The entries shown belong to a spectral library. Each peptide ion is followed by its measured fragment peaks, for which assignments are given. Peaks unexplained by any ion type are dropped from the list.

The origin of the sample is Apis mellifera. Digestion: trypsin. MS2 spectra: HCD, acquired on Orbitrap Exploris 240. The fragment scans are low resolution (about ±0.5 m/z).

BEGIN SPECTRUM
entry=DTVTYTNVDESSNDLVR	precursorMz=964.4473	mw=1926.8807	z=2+
MZ  Int.  Annotation
175.26  38  y1
189.17  21  a2
199.16  23  b2-H2O
217.19  44  b2
274.26  12  y2
298.21  52  b3-H2O
316.21  20  b3
387.29  49  y3
399.31  54  b4-H2O
400.24  12  b4-H2O 13C
417.33  27  b4
562.37  12  b5-H2O
703.45  17  y6
790.48  38  y7
791.50  11  y7 13C
901.53  15  y8-H2O
919.54  51  y8
920.56  19  y8 13C
1034.61  100  y9
1035.61  36  y9 13C
1133.67  30  y10
1134.67  13  y10 13C
1247.71  54  y11
1248.68  28  y11 13C
1348.76  79  y12
1349.78  42  y12 13C
1511.87  36  y13
1512.83  20  y13 13C
1612.93  20  y14
1613.93  14  y14 13C
END SPECTRUM
Match confidence: secure